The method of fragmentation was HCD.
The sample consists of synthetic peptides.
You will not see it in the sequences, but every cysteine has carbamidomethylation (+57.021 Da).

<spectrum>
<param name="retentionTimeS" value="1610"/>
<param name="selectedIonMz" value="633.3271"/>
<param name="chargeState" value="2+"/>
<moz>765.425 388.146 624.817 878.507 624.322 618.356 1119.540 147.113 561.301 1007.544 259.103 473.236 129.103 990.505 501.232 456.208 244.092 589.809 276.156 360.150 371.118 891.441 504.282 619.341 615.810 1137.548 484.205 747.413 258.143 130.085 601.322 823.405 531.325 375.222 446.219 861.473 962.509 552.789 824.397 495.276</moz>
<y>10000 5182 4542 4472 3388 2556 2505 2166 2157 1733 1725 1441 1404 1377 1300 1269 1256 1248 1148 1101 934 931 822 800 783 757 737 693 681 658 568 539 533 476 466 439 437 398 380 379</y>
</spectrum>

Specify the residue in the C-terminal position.
Lysine, symbol K.

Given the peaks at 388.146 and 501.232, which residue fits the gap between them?
A difference of 113.086 is observed; it matches leucine or isoleucine (L/I), residue mass 113.084.

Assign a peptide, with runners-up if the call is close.
SGNEIFSRVEK
ID confidence: near certain

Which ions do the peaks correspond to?
y1-H2O: 129.103
y1-NH3: 130.085
y1: 147.113
internal NE: 244.092
y2-H2O: 258.143
b3: 259.103
y2: 276.156
a4: 360.150
b4-NH3: 371.118
y3: 375.222
b4: 388.146
b8++: 446.219
a5: 473.236
b5-NH3: 484.205
y8-H2O++: 495.276
b5: 501.232
y8++: 504.282
y4: 531.325
y9-NH3++: 552.789
y9++: 561.301
y10++: 589.809
y5: 618.356
parent-H2O++: 624.322
parent-NH3++: 624.817
y6-H2O: 747.413
y6: 765.425
y7-NH3: 861.473
y7: 878.507
b8: 891.441
a9: 962.509
b9: 990.505
y8: 1007.544
b10: 1119.540

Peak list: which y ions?
y1, y2, y3, y4, y5, y6, y7, y8, y9 and y10.

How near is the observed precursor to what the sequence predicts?
The deviation from the calculated m/z of 633.3279 is -1.2 ppm.